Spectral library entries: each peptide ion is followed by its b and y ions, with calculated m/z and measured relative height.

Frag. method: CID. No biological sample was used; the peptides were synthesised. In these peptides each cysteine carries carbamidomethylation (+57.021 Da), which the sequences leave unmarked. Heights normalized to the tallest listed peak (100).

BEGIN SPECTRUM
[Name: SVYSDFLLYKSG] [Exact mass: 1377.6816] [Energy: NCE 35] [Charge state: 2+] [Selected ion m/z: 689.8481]
peak_mz Intensity ion
291.166 39.1 y3
350.171 6.5 b3
437.203 4.7 b4
454.230 42.3 y4
515.266 0.1 y9 2+
552.230 9.7 b5
567.314 26.0 y5
596.798 38.3 y10 2+
608.816 97.7 b10 2+
646.332 0.5 y11 2+
652.332 84.1 b11 2+
699.298 11.3 b6
812.383 30.7 b7
827.466 10.2 y7
925.467 46.4 b8
942.493 7.0 y8
1029.525 14.8 y9
1088.530 100.0 b9
1192.589 28.7 y10
1216.625 57.0 b10
1303.657 0.1 b11
END SPECTRUM

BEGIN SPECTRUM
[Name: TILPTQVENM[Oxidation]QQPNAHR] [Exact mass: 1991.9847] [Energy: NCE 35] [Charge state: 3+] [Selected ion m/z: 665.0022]
peak_mz Intensity ion
215.139 6.3 b2
249.133 0.1 y4 2+
297.659 0.3 y5 2+
312.178 0.3 y2
328.223 5.9 b3
361.688 0.1 y6 2+
383.215 0.3 y3
425.276 0.4 b4
497.258 0.4 y4
499.235 0.3 y8 2+
526.324 0.3 b5
556.257 23.9 y9 2+
594.311 73.3 y5
620.778 1.4 y10 2+
654.382 1.5 b6
670.312 0.3 y11 2+
722.369 0.4 y6
734.341 0.9 y12 2+
753.451 0.5 b7
784.865 2.1 y13 2+
833.392 100.0 y14 2+
850.428 0.5 y7
882.493 0.5 b8
889.934 75.0 y15 2+
909.944 0.3 b16 2+
946.476 0.3 y16 2+
996.536 0.1 b9
997.463 0.2 y8
1111.506 0.1 y9
1143.571 0.1 b10
1240.549 0.1 y10
1271.630 0.1 b11
1339.617 0.1 y11
1399.689 0.1 b12
1467.676 0.1 y12
END SPECTRUM

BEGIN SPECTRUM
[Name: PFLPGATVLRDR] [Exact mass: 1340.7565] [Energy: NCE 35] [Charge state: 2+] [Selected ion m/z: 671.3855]
peak_mz Intensity ion
245.128 45.4 b2
290.146 4.2 y2
358.213 17.2 b3
380.227 1.4 y6 2+
415.746 0.9 y7 2+
444.257 3.4 y8 2+
446.247 0.9 y3
455.265 2.8 b4
492.783 100.0 y9 2+
512.287 3.3 b5
526.816 1.8 b10 2+
549.325 43.4 y10 2+
559.331 3.5 y4
583.324 4.8 b6
584.330 3.0 b11 2+
622.859 9.6 y11 2+
658.399 3.0 y5
684.372 1.1 b7
759.447 4.3 y6
783.440 2.0 b8
830.484 3.1 y7
887.506 3.6 y8
896.524 1.3 b9
984.559 35.7 y9
1052.625 5.8 b10
1097.643 3.5 y10
1167.652 98.0 b11
1244.711 0.5 y11
END SPECTRUM

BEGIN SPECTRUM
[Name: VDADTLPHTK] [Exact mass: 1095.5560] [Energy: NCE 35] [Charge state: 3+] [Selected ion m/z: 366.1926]
peak_mz Intensity ion
124.584 0.1 y2 2+
147.113 0.7 y1
193.113 0.1 y3 2+
215.103 30.6 b2
241.640 13.3 y4 2+
248.160 2.4 y2
286.140 2.0 b3
298.182 1.2 y5 2+
348.706 17.5 y6 2+
385.219 2.3 y3
401.167 6.6 b4
406.219 10.0 y7 2+
425.209 0.8 b8 2+
441.738 89.6 y8 2+
475.733 0.9 b9 2+
482.272 44.0 y4
499.251 100.0 y9 2+
502.214 13.1 b5
595.356 2.4 y5
615.298 1.9 b6
696.404 3.0 y6
712.351 0.1 b7
811.431 1.9 y7
END SPECTRUM

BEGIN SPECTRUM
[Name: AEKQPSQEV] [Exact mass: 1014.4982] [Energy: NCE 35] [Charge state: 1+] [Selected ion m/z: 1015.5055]
peak_mz Intensity ion
329.182 0.8 b3
375.187 1.5 y3
457.241 25.7 b4
462.219 2.0 y4
554.293 2.2 b5
559.272 100.0 y5
641.325 2.3 b6
687.331 17.1 y6
769.384 13.4 b7
815.426 32.3 y7
898.427 24.9 b8
944.468 1.6 y8
END SPECTRUM

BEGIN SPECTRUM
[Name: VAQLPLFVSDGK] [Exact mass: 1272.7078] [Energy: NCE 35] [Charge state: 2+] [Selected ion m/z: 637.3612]
peak_mz Intensity ion
204.134 0.9 y2
299.171 24.8 b3
319.161 1.7 y3
383.211 0.1 y7 2+
406.193 10.9 y4
412.255 30.0 b4
431.737 1.8 y8 2+
488.279 0.9 y9 2+
505.262 5.0 y5
509.308 1.2 b5
552.308 26.8 y10 2+
587.827 3.7 y11 2+
622.392 3.2 b6
652.330 4.1 y6
765.414 1.7 y7
769.461 3.1 b7
862.467 100.0 y8
868.529 6.7 b8
955.561 2.0 b9
975.551 25.6 y9
1070.588 1.8 b10
1103.609 5.9 y10
1127.609 0.4 b11
1174.647 0.7 y11
END SPECTRUM

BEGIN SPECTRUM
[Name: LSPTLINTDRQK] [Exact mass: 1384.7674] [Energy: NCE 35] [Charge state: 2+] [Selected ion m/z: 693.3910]
peak_mz Intensity ion
201.123 0.6 b2
275.171 1.6 y2
298.176 0.5 b3
381.199 1.8 y6 2+
399.224 2.5 b4
431.272 20.4 y3
437.741 0.4 y7 2+
494.283 12.3 y8 2+
512.308 9.3 b5
546.299 5.3 y4
556.309 1.0 b10 2+
593.333 100.0 y10 2+
620.338 3.7 b11 2+
625.392 6.5 b6
636.849 13.1 y11 2+
647.347 11.4 y5
739.435 0.7 b7
761.390 18.0 y6
840.483 1.9 b8
874.474 18.1 y7
955.509 5.1 b9
987.558 4.2 y8
1088.606 3.6 y9
1111.611 4.3 b10
1185.659 3.5 y10
1239.669 3.8 b11
END SPECTRUM

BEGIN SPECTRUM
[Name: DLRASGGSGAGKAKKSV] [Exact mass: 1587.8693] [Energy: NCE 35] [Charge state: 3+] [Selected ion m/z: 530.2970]
peak_mz Intensity ion
205.118 60.3 y2
229.118 15.2 b2
300.659 19.1 b6 2+
333.213 62.3 y3
359.235 69.7 y7 2+
372.685 28.3 b8 2+
385.219 68.9 b3
394.753 40.0 y8 2+
401.196 37.1 b9 2+
436.715 15.8 b10 2+
456.257 93.0 b4
461.308 56.1 y4
466.780 52.2 y10 2+
532.345 3.5 y5
543.289 39.8 b5
564.791 61.9 b13 2+
600.310 28.3 b6
602.836 34.2 y14 2+
660.440 44.7 y6
692.886 89.8 b15 2+
717.462 80.6 y7
737.428 1.9 y16 2+
788.499 33.4 y8
801.385 43.8 b9
845.520 14.4 y9
872.422 100.0 b10
929.444 23.2 b11
1057.538 33.9 b12
1128.576 9.9 b13
END SPECTRUM

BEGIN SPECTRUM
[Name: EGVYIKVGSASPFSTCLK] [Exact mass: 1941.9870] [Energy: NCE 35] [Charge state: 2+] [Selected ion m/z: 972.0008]
peak_mz Intensity ion
286.140 1.5 b3
420.228 2.9 y3
449.203 4.8 b4
467.256 0.4 b9 2+
521.275 3.5 y4
546.290 0.5 b11 2+
549.268 0.3 y10 2+
562.287 8.7 b5
608.307 5.9 y5
627.313 0.5 y12 2+
668.351 0.4 b13 2+
690.382 4.4 b6
691.361 9.1 y13 2+
711.867 0.5 b14 2+
747.903 4.7 y14 2+
755.376 1.6 y6
762.391 1.1 b15 2+
789.451 26.5 b7
829.435 13.4 y15 2+
842.406 0.7 b16 2+
846.472 8.0 b8
852.428 30.1 y7
878.969 1.6 y16 2+
898.948 2.8 b17 2+
907.479 6.5 y17 2+
933.504 5.2 b9
939.460 32.1 y8
1004.541 6.5 b10
1010.498 14.4 y9
1091.573 7.7 b11
1097.530 18.4 y10
1154.551 100.0 y11
1188.626 0.4 b12
1253.620 57.5 y12
1335.694 2.1 b13
1381.714 35.5 y13
1422.726 1.7 b14
1494.798 5.3 y14
1523.774 1.4 b15
1657.862 1.0 y15
1683.805 1.1 b16
1756.930 0.1 y16
1796.889 1.5 b17
1813.952 0.1 y17
END SPECTRUM

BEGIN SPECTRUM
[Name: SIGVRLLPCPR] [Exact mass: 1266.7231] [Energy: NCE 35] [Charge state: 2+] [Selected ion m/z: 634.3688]
peak_mz Intensity ion
201.123 3.6 b2
257.161 0.7 b5 2+
258.145 12.2 b3
272.172 11.1 y2
357.213 4.9 b4
370.245 0.4 b7 2+
378.215 0.3 y6 2+
418.771 1.4 b8 2+
432.202 6.7 y3
456.266 5.2 y7 2+
498.787 4.0 b9 2+
505.800 6.8 y8 2+
513.314 26.2 b5
529.255 100.0 y4
534.311 11.0 y9 2+
590.853 5.1 y10 2+
626.398 31.2 b6
642.339 31.8 y5
739.482 63.0 b7
755.423 57.1 y6
836.535 3.9 b8
911.524 1.4 y7
996.566 47.6 b9
1010.593 1.2 y8
1067.614 0.4 y9
1093.619 24.5 b10
1180.698 0.3 y10
END SPECTRUM

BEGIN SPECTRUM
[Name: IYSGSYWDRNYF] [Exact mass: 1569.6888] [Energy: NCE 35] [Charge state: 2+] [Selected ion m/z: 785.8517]
peak_mz Intensity ion
277.155 6.8 b2
329.150 8.0 y2
364.187 3.6 b3
421.208 0.9 b4
443.193 1.7 y3
450.704 0.1 y6 2+
508.240 2.0 b5
532.235 0.4 y7 2+
575.751 0.5 y8 2+
599.294 12.3 y4
604.262 3.4 y9 2+
621.781 16.5 b10 2+
647.778 16.3 y10 2+
671.304 8.8 b6
703.312 100.0 b11 2+
714.321 18.4 y5
729.310 10.9 y11 2+
857.383 4.5 b7
900.400 25.3 y6
972.410 5.6 b8
1063.463 12.3 y7
1128.511 6.6 b9
1150.495 4.6 y8
1207.517 13.1 y9
1242.554 15.5 b10
1294.549 35.1 y10
1405.617 2.6 b11
1457.612 0.9 y11
END SPECTRUM